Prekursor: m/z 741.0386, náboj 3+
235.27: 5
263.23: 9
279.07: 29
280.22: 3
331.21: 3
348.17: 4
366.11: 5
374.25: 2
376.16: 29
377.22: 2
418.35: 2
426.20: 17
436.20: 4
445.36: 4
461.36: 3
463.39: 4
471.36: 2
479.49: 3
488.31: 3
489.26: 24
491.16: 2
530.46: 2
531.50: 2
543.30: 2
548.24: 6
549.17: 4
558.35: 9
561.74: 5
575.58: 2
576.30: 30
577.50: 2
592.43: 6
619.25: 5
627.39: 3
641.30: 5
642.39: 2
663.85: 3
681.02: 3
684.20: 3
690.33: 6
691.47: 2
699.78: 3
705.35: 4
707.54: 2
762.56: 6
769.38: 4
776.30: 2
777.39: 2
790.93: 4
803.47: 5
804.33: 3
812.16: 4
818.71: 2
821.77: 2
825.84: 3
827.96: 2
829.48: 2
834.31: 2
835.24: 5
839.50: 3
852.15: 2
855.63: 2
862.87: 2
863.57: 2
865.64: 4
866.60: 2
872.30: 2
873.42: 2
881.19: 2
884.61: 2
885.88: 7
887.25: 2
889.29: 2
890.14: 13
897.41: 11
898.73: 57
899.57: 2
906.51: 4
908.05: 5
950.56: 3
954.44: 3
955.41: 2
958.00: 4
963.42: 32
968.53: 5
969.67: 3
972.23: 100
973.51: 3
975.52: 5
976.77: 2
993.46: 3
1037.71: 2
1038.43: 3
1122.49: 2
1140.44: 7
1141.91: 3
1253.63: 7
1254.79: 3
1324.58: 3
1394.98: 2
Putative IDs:
- (+42.01)-MDFIKSAASFIAKAGSQFPY (prob. 0.99)
Modifications: acetylation on the N-terminus
Theoretical neutral mass: 2220.0925 Da
Precursor error: +0.6 ppm
Matched intensity: 56%
Cleavages seen: 12 of 19
Protein match: Protein kinase domain-containing protein ppk3 (ppk3, O13733)
Residues: 1-20
Protein's organism: Schizosaccharomyces pombe
Order not fixed by the main ion series: M1-F3, K5-A8, S16-Q17, P19-Y20
Matched peaks: 279.07 y2, 376.16 y7-H2O++, 426.20 y3, 436.20 b3, 558.35 y16+++, 627.39 b11++, 641.30 y5, 642.39 y5 13C, 762.56 b14++, 769.38 y7, 790.93 b15++, 890.14 b17-NH3++, 897.41 y8, 898.73 b17++, 906.51 b8, 963.42 b18-H2O++ or b18-NH3++, 968.53 y9, 969.67 y9 13C, 972.23 b18++, 993.46 b9, 1140.44 b10, 1253.63 b11, 1254.79 b11 13C, 1324.58 b12

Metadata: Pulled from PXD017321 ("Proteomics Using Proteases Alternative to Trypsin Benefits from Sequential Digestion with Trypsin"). The biological material was derived from Schizosaccharomyces pombe OY26. Cells lysed in RIPA with protease inhibitors, short in-gel run on 4-12% Bis-Tris gel, reduction/alkylation, in-gel digestion (AspN or GluC, 16 h), C18 StageTip desalting; nanoLC C18 110 min gradient, Orbitrap Elite, top-20 CID in ion trap. Sample details: strain: oy26; material: whole cell lysate; extract: in-gel digest with AspN. The protein sample was treated with Asp-N for digestion. For these measurements the instrument was LTQ Orbitrap Elite and fragmentation was done by CID. MS2 resolution: low (0.5 m/z tolerance).